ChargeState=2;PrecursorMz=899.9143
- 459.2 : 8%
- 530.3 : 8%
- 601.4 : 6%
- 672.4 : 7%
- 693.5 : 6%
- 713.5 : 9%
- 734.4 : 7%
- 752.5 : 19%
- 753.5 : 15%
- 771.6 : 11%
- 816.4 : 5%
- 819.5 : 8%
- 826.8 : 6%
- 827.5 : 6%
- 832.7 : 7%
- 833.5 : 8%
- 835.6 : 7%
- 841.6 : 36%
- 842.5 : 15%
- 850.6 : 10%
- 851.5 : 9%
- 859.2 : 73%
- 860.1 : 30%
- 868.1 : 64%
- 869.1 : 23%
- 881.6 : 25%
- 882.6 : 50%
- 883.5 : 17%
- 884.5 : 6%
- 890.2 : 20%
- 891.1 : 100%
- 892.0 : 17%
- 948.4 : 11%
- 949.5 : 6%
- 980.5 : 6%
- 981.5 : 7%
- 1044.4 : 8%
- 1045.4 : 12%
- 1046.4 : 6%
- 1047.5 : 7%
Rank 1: EQGVNSHVEM[Oxidation]AAAFHR
Probability correct: 99%
Other possibilities: none close
PTMs: oxidation on M10
Formula: C75H115N25O25S
Theoretical neutral mass: 1797.8217 Da
Precursor error: -4.2 ppm
Matched intensity: 33%
Bonds covered: 10 of 15
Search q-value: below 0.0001
Neutral mass: 1797.814 Da
Peak labels: 459.2 [y_3] | 530.3 [y_4] | 601.4 [y_5] | 672.4 [y_6] | 693.5 [y_12^2] | 734.4 [b_7-H2O] | 752.5 [b_7] | 771.6 [y_14^2] | 819.5 [y_7] | 833.5 [b_8-H2O] | 835.6 [y_15^2] | 851.5 [b_8] | 891.1 [precursor-H2O^2] | 948.4 [y_8] | 949.5 [y_8 13C] | 980.5 [b_9] | 1047.5 [y_9]

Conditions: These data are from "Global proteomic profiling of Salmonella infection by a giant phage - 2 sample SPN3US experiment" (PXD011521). Digestion: trypsin. Tandem mass spectra were obtained on LTQ Orbitrap Velos. Expect fragment mass errors of up to 0.5 m/z.